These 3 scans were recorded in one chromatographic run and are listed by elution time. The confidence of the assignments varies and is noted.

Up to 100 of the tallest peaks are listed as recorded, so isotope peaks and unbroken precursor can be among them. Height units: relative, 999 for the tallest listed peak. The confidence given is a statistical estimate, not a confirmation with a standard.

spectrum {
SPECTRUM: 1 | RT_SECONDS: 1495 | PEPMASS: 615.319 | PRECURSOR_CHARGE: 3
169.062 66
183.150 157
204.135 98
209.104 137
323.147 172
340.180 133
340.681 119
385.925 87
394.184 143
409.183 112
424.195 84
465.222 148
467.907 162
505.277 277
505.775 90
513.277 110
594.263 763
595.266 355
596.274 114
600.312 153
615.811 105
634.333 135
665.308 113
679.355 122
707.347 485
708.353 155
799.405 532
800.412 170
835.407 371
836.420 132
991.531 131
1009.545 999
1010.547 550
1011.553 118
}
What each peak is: 513.277 = y4; 600.312 = y5; 799.405 = y7; 1009.545 = y9; 505.277 = y9(2+); 323.147 = b3; 394.184 = b4; 465.222 = b5; 594.263 = b6; 707.347 = b7; 835.407 = b8; 991.531 = y9-18; 169.062 = b2-17; 679.355 = a7; 209.104 = internal-HA; 409.183 = internal-HAAE; 505.775 = y9(2+) isotope; 595.266 = b6 isotope; 596.274 = b6 2nd isotope; 708.353 = b7 isotope; 800.412 = y7 isotope; 1010.547 = y9 isotope; 1011.553 = y9 2nd isotope
Peptide candidates:
* GQHAAEIQPLAQSH(cam)ATK - 65%

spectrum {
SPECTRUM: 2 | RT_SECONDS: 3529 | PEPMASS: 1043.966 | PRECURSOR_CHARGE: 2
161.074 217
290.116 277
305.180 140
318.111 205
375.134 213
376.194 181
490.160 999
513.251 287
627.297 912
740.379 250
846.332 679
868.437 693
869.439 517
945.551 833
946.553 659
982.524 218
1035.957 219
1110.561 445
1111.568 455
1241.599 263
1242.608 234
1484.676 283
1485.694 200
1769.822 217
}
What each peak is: 376.194 = y3; 513.251 = y4; 627.297 = y5; 740.379 = y6; 868.437 = y7; 1110.561 = y9; 1241.599 = y10; 1484.676 = y12; 1769.822 = y15; 318.111 = b2; 375.134 = b3; 490.160 = b4; 846.332 = b7; 161.074 = a1; 290.116 = a2; 869.439 = y7 isotope; 1111.568 = y9 isotope; 1242.608 = y10 isotope
Peptide candidates:
* (cam)-MEGDLNEMEIQLNHSNR - 70%

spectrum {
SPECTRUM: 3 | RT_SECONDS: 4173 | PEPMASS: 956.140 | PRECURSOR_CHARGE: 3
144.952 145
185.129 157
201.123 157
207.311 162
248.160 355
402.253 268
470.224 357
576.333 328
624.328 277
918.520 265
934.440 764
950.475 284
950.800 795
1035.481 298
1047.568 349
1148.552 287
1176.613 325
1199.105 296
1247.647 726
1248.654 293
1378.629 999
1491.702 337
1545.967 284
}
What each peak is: 248.160 = y2; 576.333 = y5; 402.253 = y7(2+); 918.520 = y8; 1047.568 = y9; 1176.613 = y10; 1247.647 = y11; 624.328 = y11(2+); 1199.105 = y21(2+); 470.224 = b4; 934.440 = b8; 1035.481 = b9; 1148.552 = b10; 1378.629 = b12; 1491.702 = b13; 185.129 = a2; 950.475 = prec-17(3+); 1248.654 = y11 isotope
Peptide candidates:
* (fo)-ALQEAHQQTLDDLQAEEDKVNTLTK - 55%

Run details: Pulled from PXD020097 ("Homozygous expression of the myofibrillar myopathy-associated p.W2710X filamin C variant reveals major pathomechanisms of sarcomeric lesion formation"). The sample derives from Mus musculus. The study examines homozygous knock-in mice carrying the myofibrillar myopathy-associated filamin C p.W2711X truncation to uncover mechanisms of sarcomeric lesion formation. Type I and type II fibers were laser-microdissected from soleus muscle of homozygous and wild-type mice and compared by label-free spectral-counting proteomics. Sample details: material: soleus muscle fiber sarcoplasm, laser-microdissected; extract: tryptic digest. The digest was prepared with trypsin. Measurements were performed with Q Exactive as the instrument.